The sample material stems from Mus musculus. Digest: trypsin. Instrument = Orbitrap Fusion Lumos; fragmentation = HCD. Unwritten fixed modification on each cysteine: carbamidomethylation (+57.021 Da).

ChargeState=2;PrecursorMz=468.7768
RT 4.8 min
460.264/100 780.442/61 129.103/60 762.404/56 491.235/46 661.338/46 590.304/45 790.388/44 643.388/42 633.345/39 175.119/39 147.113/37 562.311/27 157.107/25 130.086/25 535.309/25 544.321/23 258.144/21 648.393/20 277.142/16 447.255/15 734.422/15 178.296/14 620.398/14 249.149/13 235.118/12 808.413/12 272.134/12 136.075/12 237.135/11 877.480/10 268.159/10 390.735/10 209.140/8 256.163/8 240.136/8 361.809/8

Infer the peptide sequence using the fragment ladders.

Precursor m/z 468.7768, charge 2+, neutral mass 935.539 Da.

y-ion ladder, read starting at the C-terminus, from H2O plus a proton (19.018):
y1 175.119: +156.101 = R
y(n) 544.321: +369.202 = residues left unassigned
y(n) 643.388: +99.067 = V
y(n) 780.442: +137.054 = H
Gap from the last y ion to MH+: 156.10 = R

b ladder as read from the N-terminus, with a proton (1.007) as the base:
b(n) 535.309: +534.302 = residues left unassigned
b(n) 648.393: +113.084 = L/I
Beyond the last b ion, up to the whole peptide (MH+, less water): 270.14 = possibly N + R

The complement of y 544.321 lies 142.08 from b 535.309: tentatively A + A
The complement of y 175.119 lies 114.04 from b 648.393: N

From these steps alone: RHV[gap 142.08]LNR. L = Leu or Ile.

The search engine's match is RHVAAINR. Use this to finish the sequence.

The gap of 142.08 is AA, calculated 142.074.
Peptide mass: 935.541 Da (calculated).

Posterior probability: 0.99
Fragment matches: 175.119 -> y1; 544.321 -> y5; 643.388 -> y6; 780.442 -> y7; 535.309 -> b5; 268.159 -> b5(2+); 648.393 -> b6; 157.107 -> y1-H2O; 272.134 -> y2-NH3; 277.142 -> b2-NH3; 620.398 -> a6; 460.264 -> p-NH3(2+)